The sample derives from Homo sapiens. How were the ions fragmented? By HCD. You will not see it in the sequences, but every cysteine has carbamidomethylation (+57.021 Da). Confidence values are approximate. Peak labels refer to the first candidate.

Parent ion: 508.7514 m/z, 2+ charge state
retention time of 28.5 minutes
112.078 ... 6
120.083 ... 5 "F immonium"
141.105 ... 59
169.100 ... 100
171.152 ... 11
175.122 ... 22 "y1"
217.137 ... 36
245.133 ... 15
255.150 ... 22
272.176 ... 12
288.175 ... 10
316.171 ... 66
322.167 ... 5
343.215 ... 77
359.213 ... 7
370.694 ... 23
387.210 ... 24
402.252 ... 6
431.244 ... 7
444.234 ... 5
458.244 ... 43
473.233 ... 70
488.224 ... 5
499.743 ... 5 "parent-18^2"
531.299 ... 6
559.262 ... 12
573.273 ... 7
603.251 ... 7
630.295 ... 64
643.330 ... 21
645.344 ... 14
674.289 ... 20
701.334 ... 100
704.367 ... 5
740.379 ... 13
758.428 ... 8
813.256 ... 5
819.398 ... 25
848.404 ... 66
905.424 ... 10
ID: (pyro)-QGFAANRNR
P(correct): 50%
Other contenders: AKWGEGDPR with an M+1 precursor 5%; none of these 45%
Observed mass: 1015.488 Da